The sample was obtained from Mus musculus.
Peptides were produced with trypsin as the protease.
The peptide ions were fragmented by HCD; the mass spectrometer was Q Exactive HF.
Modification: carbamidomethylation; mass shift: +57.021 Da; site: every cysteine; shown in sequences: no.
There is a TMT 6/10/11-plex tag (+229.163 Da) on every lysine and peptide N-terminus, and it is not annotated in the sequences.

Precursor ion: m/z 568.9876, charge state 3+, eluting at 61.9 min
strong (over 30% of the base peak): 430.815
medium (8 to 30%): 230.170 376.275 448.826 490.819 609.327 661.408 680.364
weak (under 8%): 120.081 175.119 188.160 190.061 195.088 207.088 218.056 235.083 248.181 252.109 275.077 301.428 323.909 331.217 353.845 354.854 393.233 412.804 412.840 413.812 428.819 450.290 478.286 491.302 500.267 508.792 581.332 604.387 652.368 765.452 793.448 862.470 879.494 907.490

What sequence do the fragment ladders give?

The precursor at m/z 568.9876, charge 3+, has a neutral mass of 1703.941 Da.

Reading from the C-terminal end, the y series starts at water plus a proton (19.018):
y1 376.275: +357.257 = K(+229.16)
y2 491.302: +115.027 = D
y3 604.387: +113.085 = L/I
y4 661.408: +57.021 = G
The whole peptide (MH+) lies 1043.54 above the last y ion, matching an unread stretch

b series (read from the N-terminus; start 1.007, a proton):
b1 331.217: +330.210 = T with the terminal +229.16
b2 478.286: +147.069 = F
b3 609.327: +131.041 = M
b4 680.364: +71.037 = A
b5 793.448: +113.084 = L/I
b6 907.490: +114.042 = N

Given the precursor mass, the b ion at 907.490 and the y ion at 661.408 break bonds that are 137.06 apart: H

Matched peptide: TFMALNHGLDK. Calculated mass: 1703.943 Da. These steps cannot tell L from I.

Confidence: very strong
Ions assigned: 680.36 [b4+], 609.33 [b3+], 230.17 [intact tag], 661.41 [y4+], 376.28 [y1+], 478.29 [b2+], 491.30 [y2+], 793.45 [b5+], 604.39 [y3+], 907.49 [b6+], 331.22 [b1+], 120.08 [immonium F], 652.37 [a4+], 581.33 [a3+], 450.29 [a2+], 879.49 [a6+], 765.45 [a5+]